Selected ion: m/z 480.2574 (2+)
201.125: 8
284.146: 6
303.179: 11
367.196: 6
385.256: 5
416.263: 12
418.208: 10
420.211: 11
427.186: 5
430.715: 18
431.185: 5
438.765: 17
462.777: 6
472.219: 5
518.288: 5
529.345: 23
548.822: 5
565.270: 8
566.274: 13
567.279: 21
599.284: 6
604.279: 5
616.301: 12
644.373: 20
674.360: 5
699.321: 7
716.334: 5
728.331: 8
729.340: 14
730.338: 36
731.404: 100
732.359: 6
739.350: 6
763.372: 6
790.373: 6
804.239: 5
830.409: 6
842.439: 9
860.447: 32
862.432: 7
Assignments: a2 = 201.13 | y3 = 303.18 | y4 = 416.26 | y5 = 529.35 | y6 = 644.37 | y7 = 731.40 | y8-18 = 842.44 | y8 = 860.45
Sequence: VESDLIGAR, 90%
Modified residues: none | Elemental formula: C40H70N12O15 | Calculated monoisotopic mass: 958.5084 Da | Mass error: -8.4 ppm | Share of listed intensity explained: 43% | Bonds covered: 6 of 8 | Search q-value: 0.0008 | Neutral mass: 958.500 Da

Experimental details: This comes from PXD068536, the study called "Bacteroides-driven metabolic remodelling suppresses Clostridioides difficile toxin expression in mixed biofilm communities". Sample source (organism): Phocaeicola dorei CL02T00C15. Sample conditions: strain: CL02T00C15; medium: SAB+ broth. Digestion enzyme: trypsin. Acquired on timsTOF Pro.